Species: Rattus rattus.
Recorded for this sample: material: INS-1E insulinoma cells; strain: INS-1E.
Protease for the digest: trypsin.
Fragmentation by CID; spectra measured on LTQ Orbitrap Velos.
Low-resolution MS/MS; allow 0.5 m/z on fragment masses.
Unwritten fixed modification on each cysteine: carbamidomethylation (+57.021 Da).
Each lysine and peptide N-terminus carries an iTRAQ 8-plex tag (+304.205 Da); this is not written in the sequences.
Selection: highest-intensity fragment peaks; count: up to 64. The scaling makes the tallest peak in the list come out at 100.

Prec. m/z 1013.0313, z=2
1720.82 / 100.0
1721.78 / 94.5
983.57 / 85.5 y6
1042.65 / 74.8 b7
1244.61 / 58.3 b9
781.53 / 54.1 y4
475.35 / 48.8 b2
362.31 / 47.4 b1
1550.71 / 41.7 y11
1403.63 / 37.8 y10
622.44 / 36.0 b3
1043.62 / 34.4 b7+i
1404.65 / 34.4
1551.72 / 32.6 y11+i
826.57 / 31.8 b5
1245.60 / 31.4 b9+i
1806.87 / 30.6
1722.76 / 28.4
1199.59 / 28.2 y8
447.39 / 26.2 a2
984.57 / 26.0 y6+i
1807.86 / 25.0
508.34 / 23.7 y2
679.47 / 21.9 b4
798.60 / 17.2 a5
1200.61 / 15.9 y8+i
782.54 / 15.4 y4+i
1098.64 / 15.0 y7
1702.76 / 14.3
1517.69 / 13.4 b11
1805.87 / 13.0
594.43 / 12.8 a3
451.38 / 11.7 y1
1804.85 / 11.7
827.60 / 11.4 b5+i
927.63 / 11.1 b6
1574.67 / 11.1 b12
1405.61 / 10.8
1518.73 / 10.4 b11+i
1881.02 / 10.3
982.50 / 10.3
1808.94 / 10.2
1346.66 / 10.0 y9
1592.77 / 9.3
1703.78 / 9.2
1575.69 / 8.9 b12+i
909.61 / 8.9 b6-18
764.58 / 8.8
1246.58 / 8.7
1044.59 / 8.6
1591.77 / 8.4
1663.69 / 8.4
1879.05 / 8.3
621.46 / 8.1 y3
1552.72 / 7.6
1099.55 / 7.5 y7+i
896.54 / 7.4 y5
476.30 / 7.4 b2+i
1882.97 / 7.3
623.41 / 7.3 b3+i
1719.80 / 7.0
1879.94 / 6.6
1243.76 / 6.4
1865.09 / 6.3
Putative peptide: GIFGFTDSDCIGK, probability 99%
Molecular formula: C76[13C]14H141N21[15N]2O27S
Calculated mass: 2024.0498 Da
Intensity explained: 65%
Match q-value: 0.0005